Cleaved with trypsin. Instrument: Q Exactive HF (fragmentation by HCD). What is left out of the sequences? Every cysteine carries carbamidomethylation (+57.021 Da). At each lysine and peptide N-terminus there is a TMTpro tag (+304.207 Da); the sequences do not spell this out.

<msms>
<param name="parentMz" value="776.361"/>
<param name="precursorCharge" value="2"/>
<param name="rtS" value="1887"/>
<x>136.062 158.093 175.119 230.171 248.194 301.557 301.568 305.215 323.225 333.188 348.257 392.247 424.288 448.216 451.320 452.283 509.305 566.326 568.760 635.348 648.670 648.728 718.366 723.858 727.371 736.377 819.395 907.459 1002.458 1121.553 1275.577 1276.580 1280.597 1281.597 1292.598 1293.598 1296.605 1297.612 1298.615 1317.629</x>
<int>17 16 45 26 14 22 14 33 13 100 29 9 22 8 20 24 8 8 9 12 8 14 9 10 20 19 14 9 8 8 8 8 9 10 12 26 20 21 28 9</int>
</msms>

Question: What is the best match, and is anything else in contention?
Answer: FGGS(ph)GSQVDSAR, good, 95%

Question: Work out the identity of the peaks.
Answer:
  158.09 y1-NH3
  175.12 y1
  305.22 intact tag
  333.19 y3
  424.29 a1
  448.22 y4
  452.28 b1
  509.31 b2
  566.33 b3
  635.35 b4-H3PO4
  727.37 precursor-H3PO4 2+
  819.40 y8
  907.46 b7-H3PO4
  1002.46 y11-H3PO4
  1121.55 b9-H3PO4

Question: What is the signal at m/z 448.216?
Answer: m/z 448.216 is due to y4, that is, the last 4 residues (DSAR), charge 1+.

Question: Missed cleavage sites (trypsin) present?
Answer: There are none.